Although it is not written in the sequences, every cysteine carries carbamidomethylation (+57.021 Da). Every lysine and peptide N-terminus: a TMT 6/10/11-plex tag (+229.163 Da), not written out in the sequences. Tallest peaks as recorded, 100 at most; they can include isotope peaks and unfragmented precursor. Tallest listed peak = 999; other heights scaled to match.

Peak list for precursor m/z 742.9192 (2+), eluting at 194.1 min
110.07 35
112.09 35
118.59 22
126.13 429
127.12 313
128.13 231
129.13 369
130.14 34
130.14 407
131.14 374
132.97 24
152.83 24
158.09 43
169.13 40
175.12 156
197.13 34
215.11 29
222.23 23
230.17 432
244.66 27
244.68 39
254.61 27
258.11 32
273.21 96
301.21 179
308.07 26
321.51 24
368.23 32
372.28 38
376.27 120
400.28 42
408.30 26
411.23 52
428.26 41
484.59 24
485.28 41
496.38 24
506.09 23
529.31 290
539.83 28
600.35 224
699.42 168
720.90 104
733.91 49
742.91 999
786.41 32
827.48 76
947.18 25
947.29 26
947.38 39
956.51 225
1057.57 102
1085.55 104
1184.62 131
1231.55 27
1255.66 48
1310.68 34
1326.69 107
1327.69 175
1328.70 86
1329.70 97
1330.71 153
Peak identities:
175.12 y1 +R
428.26 y4 +PVG
786.41 y7 +QET
1085.55 y10 +EAV
1184.62 y11 +V
301.21 b1 +A
400.28 b2 +V
529.31 b3 +E
600.35 b4 +A
699.42 b5 +V
827.48 b6 +Q
956.51 b7 +E
1057.57 b8 +T
158.09 y1-NH3
215.11 y2-NH3
411.23 y4-NH3
273.21 a1
372.28 a2
733.91 parent-H2O^2+
742.91 parent^2+
169.13 int. PV-CO
197.13 int. PV
258.11 int. QE
112.09 immonium R-NH3
230.17 intact tag
126.13 tag reporter
127.12 tag reporter
128.13 tag reporter
129.13 tag reporter
130.14 tag reporter
130.14 tag reporter
131.14 tag reporter
Best candidate: AVEAVQETPVGR (0.99)
Mods: only the fixed ones; Calculated monoisotopic mass: 1483.8197 Da; Matched intensity: 79%; Bond coverage: 9 of 11; Protein match: C2 Aida-type domain-containing protein (CHLRE_12g487450v5, A0A2K3D2A8); Taxon: Chlamydomonas reinhardtii; Order not shown by the fragments: P9-G11

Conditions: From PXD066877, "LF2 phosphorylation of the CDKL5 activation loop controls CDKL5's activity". Sample source (organism): Chlamydomonas reinhardtii. The sample: method: TMT 6-plex, Q Exactive Plus. Proteins were proteolysed with trypsin. Fragmentation mode: HCD.